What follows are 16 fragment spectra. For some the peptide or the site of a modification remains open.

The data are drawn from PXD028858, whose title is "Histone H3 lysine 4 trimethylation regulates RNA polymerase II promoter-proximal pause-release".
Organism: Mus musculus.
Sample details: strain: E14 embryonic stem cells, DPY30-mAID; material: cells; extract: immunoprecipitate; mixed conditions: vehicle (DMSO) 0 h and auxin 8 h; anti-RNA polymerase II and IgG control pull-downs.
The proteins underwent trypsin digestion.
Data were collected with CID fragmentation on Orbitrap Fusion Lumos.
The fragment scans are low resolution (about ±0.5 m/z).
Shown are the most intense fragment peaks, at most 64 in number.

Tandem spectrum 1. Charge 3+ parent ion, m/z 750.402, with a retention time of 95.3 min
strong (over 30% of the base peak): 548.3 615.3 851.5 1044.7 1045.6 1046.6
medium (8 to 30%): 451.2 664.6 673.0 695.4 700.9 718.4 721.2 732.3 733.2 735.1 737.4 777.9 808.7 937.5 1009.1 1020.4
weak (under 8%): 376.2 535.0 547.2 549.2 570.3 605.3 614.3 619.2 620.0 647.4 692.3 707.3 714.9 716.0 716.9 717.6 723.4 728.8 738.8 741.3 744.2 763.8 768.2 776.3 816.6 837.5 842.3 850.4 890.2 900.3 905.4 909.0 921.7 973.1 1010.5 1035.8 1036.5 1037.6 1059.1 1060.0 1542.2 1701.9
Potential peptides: no peptide assigned

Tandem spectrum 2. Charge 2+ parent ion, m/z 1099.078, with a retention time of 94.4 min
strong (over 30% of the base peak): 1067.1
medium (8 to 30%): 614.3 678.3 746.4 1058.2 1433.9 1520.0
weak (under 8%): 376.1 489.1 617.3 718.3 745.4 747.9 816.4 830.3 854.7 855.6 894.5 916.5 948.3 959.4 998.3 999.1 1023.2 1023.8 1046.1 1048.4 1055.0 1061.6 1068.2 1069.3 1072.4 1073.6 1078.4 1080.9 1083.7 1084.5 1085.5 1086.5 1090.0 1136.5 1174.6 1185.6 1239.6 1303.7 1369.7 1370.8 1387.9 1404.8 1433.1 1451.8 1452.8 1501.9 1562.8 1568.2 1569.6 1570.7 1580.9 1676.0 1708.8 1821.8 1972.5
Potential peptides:
  (tmtpro)-ALQEW(ox)ILETDGVSLM(ox)R - 90%
Elemental formula: C90[13C]7H158N22[15N]2O31S
Explained intensity: 36%
From protein: DNA-directed RNA polymerase II subunit RPB1 (Polr2a, P08775)
Residues the ladder does not order: W5-I6, L7-E8, G11-V12, S13-R16
Peak assignments: b2 (489.1) | b3 (617.3) | y6 (678.3) | a4 (718.3) | b4 (746.4) | y8 (894.5) | b6 (1061.6) | precursor-H2O(2+) (1090.0) | b8 (1303.7) | b9-NH3 (1387.9) | b9 (1404.8) | y12-H2O (1433.9) | y12 (1451.8) | y12 M+1 (1452.8) | b10 (1520.0) | b12 (1676.0) | y14 (1708.8) | y15 (1821.8)

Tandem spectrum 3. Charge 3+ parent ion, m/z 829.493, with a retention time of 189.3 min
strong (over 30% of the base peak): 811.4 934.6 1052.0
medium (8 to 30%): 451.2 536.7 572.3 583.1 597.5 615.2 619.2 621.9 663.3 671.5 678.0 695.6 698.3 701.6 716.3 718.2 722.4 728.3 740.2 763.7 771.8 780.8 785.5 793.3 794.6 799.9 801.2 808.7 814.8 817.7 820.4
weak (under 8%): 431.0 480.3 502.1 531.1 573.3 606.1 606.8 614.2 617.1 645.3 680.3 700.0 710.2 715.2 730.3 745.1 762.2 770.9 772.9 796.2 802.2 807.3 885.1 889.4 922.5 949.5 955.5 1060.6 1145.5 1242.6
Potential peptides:
  (tmtpro)-INISQVIAVVGQQNVE(-h2o)GK(tmtpro) - 40%
  none of these - 60%
Peak assignments: y1 (451.2) | y3 (619.2) | b9(2+) (621.9) | b3 (645.3) | b10(2+) (671.5) | y4 (718.2) | b14(2+) (885.1) | b15(2+) (934.6)

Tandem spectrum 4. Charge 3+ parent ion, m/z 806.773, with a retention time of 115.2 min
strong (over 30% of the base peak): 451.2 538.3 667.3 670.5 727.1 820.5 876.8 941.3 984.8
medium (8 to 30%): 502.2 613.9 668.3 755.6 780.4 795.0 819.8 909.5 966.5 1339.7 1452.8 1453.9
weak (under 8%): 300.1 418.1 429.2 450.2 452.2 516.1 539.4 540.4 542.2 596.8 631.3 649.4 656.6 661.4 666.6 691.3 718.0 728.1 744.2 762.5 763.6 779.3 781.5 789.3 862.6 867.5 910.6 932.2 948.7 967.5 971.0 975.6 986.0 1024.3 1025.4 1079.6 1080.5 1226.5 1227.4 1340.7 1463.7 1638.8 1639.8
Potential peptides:
  (tmtpro)-LSGEAFDW(ox)LLGEIESK(tmtpro) - 90%
Elemental formula: C98[13C]14H174N20[15N]4O34
Explained intensity: 83%
From protein: DNA-directed RNA polymerase II subunit RPB1 (Polr2a, P08775)
Residues the ladder does not order: S2-E4, A5-W8, G11-E12
Peak assignments: b1 (418.1) | y1 (451.2) | y1 M+1 (452.2) | y2 (538.3) | y2 M+1 (539.4) | b8(2+) (613.9) | y3-H2O (649.4) | b9-H2O(2+) (661.4) | y3 (667.3) | y3 M+1 (668.3) | b9(2+) (670.5) | b4 (691.3) | b10-H2O(2+) (718.0) | b10(2+) (727.1) | y10(2+) or b11(2+) (755.6) | y4 (780.4) | y4 M+1 (781.5) | b12(2+) or y11-H2O(2+) (819.8) | b13-H2O(2+) (867.5) | b13(2+) (876.8) | y5 or b6 (909.5) | b14(2+) (941.3) | y6 (966.5) | y6 M+1 (967.5) | b15-H2O(2+) (975.6) | b15(2+) (984.8) | y7 (1079.6) | b8 (1226.5) | b9 (1339.7) | b9 M+1 (1340.7) | b10 (1452.8) | b10 M+1 (1453.9) | b12 (1638.8) | y11-NH3 (1639.8)

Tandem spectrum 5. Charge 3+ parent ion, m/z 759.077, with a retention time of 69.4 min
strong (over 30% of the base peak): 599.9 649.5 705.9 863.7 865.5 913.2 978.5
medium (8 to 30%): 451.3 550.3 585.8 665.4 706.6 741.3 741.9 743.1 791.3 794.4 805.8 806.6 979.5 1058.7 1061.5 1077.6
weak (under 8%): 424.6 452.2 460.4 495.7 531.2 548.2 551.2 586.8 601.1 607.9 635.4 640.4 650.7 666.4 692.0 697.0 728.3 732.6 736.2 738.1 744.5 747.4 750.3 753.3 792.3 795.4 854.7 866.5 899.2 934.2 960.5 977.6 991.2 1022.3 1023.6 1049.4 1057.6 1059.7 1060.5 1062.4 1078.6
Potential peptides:
  (tmtpro)-NEQN(deam)GAAAHVIAEDVK(tmtpro) - 85%
  (tmtpro)-NEQ(deam)NGAAAHVIAEDVK(tmtpro) - 10%
Positional isomers that this scan does not fully resolve.
Elemental formula: C85[13C]14H161N23[15N]4O33
Explained intensity: 75%
From protein: DNA-directed RNA polymerase II subunit RPB1 (Polr2a, P08775)
Residues the ladder does not order: N1-E2, Q3-N4, G5-A8
Peak assignments for the leading candidate: y1 (451.3) | y1 M+1 (452.2) | b2 (548.2) | y2 (550.3) | y2 M+1 (551.2) | b9(2+) (599.9) | y8(2+) (607.9) | b10(2+) (649.5) | y3 (665.4) | y3 M+1 (666.4) | b11(2+) (705.9) | b12(2+) (741.3) | b4 (791.3) | b4 M+1 (792.3) | y4 (794.4) | y4 M+1 (795.4) | b13(2+) (805.8) | b14(2+) (863.7) | y5 (865.5) | y5 M+1 (866.5) | b15(2+) (913.2) | y6-H2O (960.5) | y6 (978.5) | y6 M+1 (979.5) | b8 (1061.5) | b8 M+1 (1062.4) | y7 (1077.6) | y7 M+1 (1078.6)

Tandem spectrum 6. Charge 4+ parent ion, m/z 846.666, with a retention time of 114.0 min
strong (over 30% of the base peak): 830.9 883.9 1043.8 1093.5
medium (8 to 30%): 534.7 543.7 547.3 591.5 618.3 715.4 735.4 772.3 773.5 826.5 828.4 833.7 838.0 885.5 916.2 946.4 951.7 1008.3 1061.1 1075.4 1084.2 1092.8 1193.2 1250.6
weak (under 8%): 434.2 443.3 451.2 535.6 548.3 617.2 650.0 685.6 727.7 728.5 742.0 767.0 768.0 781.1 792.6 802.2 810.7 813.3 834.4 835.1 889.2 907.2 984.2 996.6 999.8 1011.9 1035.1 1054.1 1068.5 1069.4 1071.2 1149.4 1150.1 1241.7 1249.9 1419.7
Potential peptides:
  (tmtpro)-ELPAGINSIVAIASYTGYNQEDSVIM(ox)NR with a calcium ion in place of two protons (+37.947 Da); the site is not settled - 40%
  none of these - 60%
Peak assignments: b1 (434.2) | b8(2+) (543.7) | b2 (547.3) | b2 M+1 (548.3) | b4 (715.4) | y6 (735.4) | b5 (772.3) | b5 M+1 (773.5) | b6 (885.5) | y15(2+) (916.2) | y16(2+) (951.7) | y17(2+) (1008.3) | y18(2+) (1043.8) | b18-H2O(2+) (1054.1) | b8-H2O (1068.5) | y19-H2O(2+) (1084.2) | y19(2+) (1092.8) | y21(2+) (1193.2)

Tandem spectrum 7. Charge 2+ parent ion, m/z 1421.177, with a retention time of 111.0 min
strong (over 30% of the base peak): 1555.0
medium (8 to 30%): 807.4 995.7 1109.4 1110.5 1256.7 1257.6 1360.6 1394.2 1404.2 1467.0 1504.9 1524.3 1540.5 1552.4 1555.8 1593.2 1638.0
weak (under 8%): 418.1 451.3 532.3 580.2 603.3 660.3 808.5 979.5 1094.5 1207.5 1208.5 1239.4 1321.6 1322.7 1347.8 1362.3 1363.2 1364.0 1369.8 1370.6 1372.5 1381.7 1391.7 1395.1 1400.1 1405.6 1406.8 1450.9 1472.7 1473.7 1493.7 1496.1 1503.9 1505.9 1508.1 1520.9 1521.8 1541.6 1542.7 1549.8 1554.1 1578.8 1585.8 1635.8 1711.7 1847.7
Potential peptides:
  [+304.2071]-INAGFGDDLNC[+47.9847]IFNDDNAEK[+304.2071] - 40%
  none of these - 60%
Peak assignments: b1 (418.1) | y1 (451.3) | b2 (532.3) | y2 (580.2) | b3 (603.3) | b4 (660.3) | b5 (807.4) | b5 M+1 (808.5) | b7 (979.5) | y6 (995.7) | b8 (1094.5) | y7 (1109.4) | y7 M+1 (1110.5) | b9 (1207.5) | b9 M+1 (1208.5) | y8-NH3 (1239.4) | y8 (1256.7) | y8 M+1 (1257.6) | b10 (1321.6) | y9 (1369.8) | b11 (1472.7) | b11 M+1 (1473.7) | b12 (1585.8)

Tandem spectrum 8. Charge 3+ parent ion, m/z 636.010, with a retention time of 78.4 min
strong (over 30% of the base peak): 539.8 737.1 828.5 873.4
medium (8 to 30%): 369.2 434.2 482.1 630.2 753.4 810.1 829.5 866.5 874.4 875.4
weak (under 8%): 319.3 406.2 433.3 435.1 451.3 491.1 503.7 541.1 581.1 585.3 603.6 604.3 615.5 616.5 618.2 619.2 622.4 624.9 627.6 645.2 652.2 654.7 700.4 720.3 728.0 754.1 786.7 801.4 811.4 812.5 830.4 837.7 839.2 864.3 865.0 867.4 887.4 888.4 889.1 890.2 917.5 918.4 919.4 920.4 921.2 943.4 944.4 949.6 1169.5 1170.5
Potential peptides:
  (tmtpro)-EFRPEDQPW(ox)LLR - 75%
  none of these - 25%
Peak assignments: b3(2+) (369.2) | b1 (434.2) | b1 M+1 (435.1) | b5(2+) (482.1) | b6(2+) (539.8) | precursor-H2O(3+) (630.2) | b8(2+) (652.2) | y5 (700.4) | y11(2+) (737.1) | b9(2+) (753.4) | b10(2+) (810.1) | y6-NH3 (811.4) | y6-NH3 M+1 (812.5) | y6 (828.5) | y6 M+1 (829.5) | b11(2+) (866.5) | y7 (943.4) | y9 (1169.5) | y9 M+1 (1170.5)

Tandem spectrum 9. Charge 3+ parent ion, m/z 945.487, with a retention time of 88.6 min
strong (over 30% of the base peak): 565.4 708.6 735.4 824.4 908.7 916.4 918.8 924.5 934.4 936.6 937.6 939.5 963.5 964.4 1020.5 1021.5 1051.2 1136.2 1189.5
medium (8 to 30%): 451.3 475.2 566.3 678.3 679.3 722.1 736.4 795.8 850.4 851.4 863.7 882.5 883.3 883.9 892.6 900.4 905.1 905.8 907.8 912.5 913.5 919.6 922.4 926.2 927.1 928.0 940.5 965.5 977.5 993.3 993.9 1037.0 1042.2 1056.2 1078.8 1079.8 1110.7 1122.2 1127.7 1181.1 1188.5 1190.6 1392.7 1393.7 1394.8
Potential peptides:
  (tmtpro)-GIGM(ox)GNLGPAGM(diox)GMEGIGFGINK(tmtpro) - 55%
  (tmtpro)-GIGM(ox)GNLGPAGMGM(diox)EGIGFGINK(tmtpro) - 35%
  none of these - 10%
Positional isomers that this scan does not fully resolve.
From protein: Heterogeneous nuclear ribonucleoprotein M (Hnrnpm, Q9D0E1)
Peak assignments for the leading candidate: y1 (451.3) | b2 (475.2) | y2 (565.4) | y2 M+1 (566.3) | y3 (678.3) | y4 (735.4) | y13(2+) (824.4) | b6 (850.4) | b6 M+1 (851.4) | y5 (882.5) | y16(2+) (936.6) | y6 (939.5) | y6 M+1 (940.5) | b7 (963.5) | b7 M+1 (964.4) | y17(2+) (993.3) | b8 (1020.5) | y19(2+) or b20(2+) (1078.8) | b10 (1188.5)

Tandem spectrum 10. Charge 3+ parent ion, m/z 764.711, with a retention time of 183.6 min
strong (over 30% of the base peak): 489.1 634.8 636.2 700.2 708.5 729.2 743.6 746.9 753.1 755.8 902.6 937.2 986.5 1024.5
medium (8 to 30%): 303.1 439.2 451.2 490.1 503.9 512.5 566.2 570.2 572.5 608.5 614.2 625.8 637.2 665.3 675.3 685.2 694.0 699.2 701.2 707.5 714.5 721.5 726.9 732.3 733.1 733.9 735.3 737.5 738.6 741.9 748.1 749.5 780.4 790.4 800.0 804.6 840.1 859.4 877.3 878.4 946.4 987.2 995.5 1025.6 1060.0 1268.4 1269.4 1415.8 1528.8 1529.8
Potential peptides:
  (tmtpro)-Q(deam)QLDSFDEFIQM(ox)SVQR - 65%
  (tmtpro)-QQ(deam)LDSFDEFIQM(ox)SVQR - 30%
Positional isomers that this scan does not fully resolve.
From protein: DNA-directed RNA polymerase II subunit RPB2 (Polr2b, Q8CFI7)
Peak assignments for the leading candidate: y2 (303.1) | y7(2+) or b5(2+) (439.2) | y4 (489.1) | y4 M+1 (490.1) | b8-H2O(2+) or y10-H2O(2+) (625.8) | y10(2+) or b8(2+) (634.8) | y5 (636.2) | y5 M+1 (637.2) | b3 (675.3) | b9-H2O(2+) or y11-H2O(2+) (699.2) | y11(2+) or b9(2+) (708.5) | b10-H2O(2+) (755.8) | b4 (790.4) | b5-H2O or y7-H2O (859.4) | y7 or b5 (877.3) | b12(2+) (902.6) | b14-H2O(2+) (986.5) | b14(2+) (995.5) | y8 or b6 (1024.5) | y10 or b8 (1268.4) | y11 or b9 (1415.8) | b10 (1528.8) | b10 M+1 (1529.8)

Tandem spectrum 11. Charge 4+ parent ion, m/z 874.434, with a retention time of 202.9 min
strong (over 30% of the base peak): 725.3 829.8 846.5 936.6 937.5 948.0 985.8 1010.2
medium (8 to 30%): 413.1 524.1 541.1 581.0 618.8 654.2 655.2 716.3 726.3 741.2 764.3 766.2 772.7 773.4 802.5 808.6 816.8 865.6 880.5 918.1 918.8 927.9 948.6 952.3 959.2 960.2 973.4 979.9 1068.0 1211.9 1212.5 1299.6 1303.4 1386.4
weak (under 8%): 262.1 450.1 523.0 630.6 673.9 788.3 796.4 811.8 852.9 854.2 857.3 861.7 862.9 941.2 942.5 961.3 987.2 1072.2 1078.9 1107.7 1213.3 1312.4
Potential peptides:
  [+304.2071]-YK[+304.2071]DEDGDLITIFDSSDLSFAIQC[+47.9847]SR - 40%
  none of these - 60%
Peak assignments: y2 (262.1) | y3 (413.1) | y4-H2O (523.0) | y4-NH3 (524.1) | y4 (541.1) | b5(2+) (630.6) | y5 (654.2) | y5 M+1 (655.2) | b7(2+) (716.3) | y6 (725.3) | y6 M+1 (726.3) | b8(2+) (773.4) | b9(2+) (829.8) | y7-H2O (854.2) | b11(2+) (936.6) | y8-H2O (941.2) | y8 (959.2) | y8 M+1 (960.2) | b12(2+) (1010.2) | b13(2+) (1068.0) | b16(2+) (1212.5) | b6-NH3 (1299.6) | b18-H2O(2+) (1303.4) | b18(2+) (1312.4)

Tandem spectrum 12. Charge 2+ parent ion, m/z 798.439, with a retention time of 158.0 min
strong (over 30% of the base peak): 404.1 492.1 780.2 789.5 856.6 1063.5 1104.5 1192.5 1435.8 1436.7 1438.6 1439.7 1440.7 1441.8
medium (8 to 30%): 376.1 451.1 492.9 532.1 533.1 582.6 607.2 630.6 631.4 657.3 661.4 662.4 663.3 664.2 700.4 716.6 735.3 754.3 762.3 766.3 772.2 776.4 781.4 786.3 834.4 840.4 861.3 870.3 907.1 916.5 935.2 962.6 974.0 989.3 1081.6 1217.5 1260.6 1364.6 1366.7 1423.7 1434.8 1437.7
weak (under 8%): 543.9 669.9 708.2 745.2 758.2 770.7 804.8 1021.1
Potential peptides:
  (tmtpro)-VQ(deam)QTVQDLFGR - 98%
Elemental formula: C64[13C]7H115N17[15N]2O22
Explained intensity: 43%
From protein: Stress-70 protein, mitochondrial (Hspa9, P38647)
Residues the ladder does not order: G10-R11
Peak assignments: a1 (376.1) | b1 (404.1) | y4 (492.1) | y4 M+1 (492.9) | y9(2+) (532.1) | b2 (533.1) | y5 (607.2) | b3 (661.4) | y6 (735.3) | b4-NH3 (745.2) | b4 (762.3) | precursor-H2O(2+) (789.5) | y7 (834.4) | b5 (861.3) | y8 (935.2) | b6 (989.3) | y9 (1063.5) | b7 (1104.5) | y10 (1192.5) | b8 (1217.5) | b9 (1364.6)

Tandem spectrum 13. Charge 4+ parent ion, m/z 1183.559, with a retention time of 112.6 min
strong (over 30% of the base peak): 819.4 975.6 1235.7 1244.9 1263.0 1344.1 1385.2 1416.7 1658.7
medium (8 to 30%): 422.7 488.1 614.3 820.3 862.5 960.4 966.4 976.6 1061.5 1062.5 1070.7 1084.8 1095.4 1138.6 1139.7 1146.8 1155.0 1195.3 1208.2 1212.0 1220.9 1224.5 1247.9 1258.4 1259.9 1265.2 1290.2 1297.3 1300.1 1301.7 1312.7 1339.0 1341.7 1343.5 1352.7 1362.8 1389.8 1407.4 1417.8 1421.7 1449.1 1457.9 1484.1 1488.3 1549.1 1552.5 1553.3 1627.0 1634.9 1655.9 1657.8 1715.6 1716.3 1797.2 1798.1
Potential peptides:
  (tmtpro)-VTANTAIYYDPNPQSTVVAEDQ(deam)EWVNVYYEM(ox)PDFDVAR - 30%
  (tmtpro)-VTANTAIYYDPNPQSTVVAEDQEWVNVYYEM(ox)PDFDVAR isolated at M+1 - 20%
  (tmtpro)-VTANTAIYYDPNPQ(deam)STVVAEDQEWVNVYYEM(ox)PDFDVAR - 20%
  (tmtpro)-VTANTAIYYDPN(deam)PQSTVVAEDQEWVNVYYEM(ox)PDFDVAR - 10%
  none of these - 20%
Peak assignments for the leading candidate: y7 (819.4) | y7 M+1 (820.3) | b6 (862.5) | y8 (966.4) | b7 (975.6) | b7 M+1 (976.6) | b17(2+) (1070.7) | y9 (1095.4) | b8 (1138.6) | b8 M+1 (1139.7) | b19-H2O(2+) (1146.8) | y19(2+) (1212.0) | y10 (1258.4) | b9 (1301.7) | b10 (1416.7) | b10 M+1 (1417.8) | y11 (1421.7) | b25(2+) (1549.1) | b27(2+) (1655.9) | y28(2+) (1658.7) | y30(2+) (1797.2)

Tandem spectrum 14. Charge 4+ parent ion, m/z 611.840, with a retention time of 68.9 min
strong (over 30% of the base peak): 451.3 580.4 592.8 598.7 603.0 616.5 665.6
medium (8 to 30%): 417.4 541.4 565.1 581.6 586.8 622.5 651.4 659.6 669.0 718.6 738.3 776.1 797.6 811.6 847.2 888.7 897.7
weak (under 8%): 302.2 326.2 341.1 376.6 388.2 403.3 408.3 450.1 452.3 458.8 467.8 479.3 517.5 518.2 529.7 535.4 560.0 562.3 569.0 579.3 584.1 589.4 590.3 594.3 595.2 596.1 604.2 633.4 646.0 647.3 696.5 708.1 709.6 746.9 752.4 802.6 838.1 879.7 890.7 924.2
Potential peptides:
  TLK(tmtpro)GETTTEAVDAATAEK(tmtpro) - 99%
Elemental formula: C92[13C]14H180N22[15N]4O38
Explained intensity: 38%
From protein: Immunoglobulin G-binding protein G (spg, P06654)
Residues the ladder does not order: T1-K3, G4-E5, T6-A10
Peak assignments: b5(2+) (417.4) | y1 (451.3) | y1 M+1 (452.3) | y2-H2O (562.3) | y2 (580.4) | b3 (647.3) | y3 (651.4) | b10(2+) (669.0) | b11(2+) (718.6) | y4 (752.4) | b12(2+) (776.1) | y13-H2O(2+) (797.6) | b13(2+) (811.6) | b14(2+) (847.2) | b15-H2O(2+) (888.7) | b15(2+) (897.7)

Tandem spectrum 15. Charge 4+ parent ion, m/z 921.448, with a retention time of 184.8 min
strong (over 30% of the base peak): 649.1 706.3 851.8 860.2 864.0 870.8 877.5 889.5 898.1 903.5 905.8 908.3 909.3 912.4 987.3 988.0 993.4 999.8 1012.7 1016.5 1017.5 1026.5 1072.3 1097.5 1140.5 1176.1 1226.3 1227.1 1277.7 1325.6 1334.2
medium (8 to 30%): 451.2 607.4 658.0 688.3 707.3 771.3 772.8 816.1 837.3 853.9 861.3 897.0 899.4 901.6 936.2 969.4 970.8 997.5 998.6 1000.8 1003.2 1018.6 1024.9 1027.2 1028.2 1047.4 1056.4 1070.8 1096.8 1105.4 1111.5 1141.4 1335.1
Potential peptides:
  (tmtpro)-INSSPNVNTTASGVEDLNIIQVTIPDDDNER plus a calcium ion in place of two protons (+37.947 Da), site not determined - 40%
  none of these - 60%
Peak assignments: b4-H2O (688.3) | b4 (706.3) | b4 M+1 (707.3) | y7 (860.2) | y7 M+1 (861.3) | b7-H2O (998.6) | b17-H2O(2+) (1012.7) | b7 (1016.5) | y9-H2O (1056.4) | y19(2+) (1097.5) | y20(2+) (1140.5) | y21(2+) (1176.1) | y24(2+) (1334.2)

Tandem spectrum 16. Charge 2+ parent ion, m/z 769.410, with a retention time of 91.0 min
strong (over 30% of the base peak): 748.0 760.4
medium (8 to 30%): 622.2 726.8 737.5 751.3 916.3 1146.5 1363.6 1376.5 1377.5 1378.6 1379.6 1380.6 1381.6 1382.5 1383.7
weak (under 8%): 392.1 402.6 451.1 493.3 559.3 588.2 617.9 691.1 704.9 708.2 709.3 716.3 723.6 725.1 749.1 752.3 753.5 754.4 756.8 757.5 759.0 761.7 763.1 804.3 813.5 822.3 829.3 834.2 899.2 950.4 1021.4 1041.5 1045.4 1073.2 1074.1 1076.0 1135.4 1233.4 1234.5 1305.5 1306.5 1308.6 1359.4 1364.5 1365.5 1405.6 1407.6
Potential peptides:
  (tmtpro)-STESLQANVQ(deam)R - 98%
Elemental formula: C57[13C]7H109N17[15N]2O24
Explained intensity: 26%
From protein: Large ribosomal subunit protein eL13 (Rpl13, P47963)
Residues the ladder does not order: none
Peak assignments: b1 (392.1) | b2 (493.3) | y5 (588.2) | b3 (622.2) | b4-H2O (691.1) | b4 (709.3) | y6 (716.3) | precursor-H2O(2+) (760.4) | b5 (822.3) | y7 (829.3) | y8 (916.3) | b6 (950.4) | b7 (1021.4) | y9 (1045.4) | b8 (1135.4) | y10 (1146.5) | b9 (1234.5) | b10 (1363.6) | b10 M+1 (1364.5)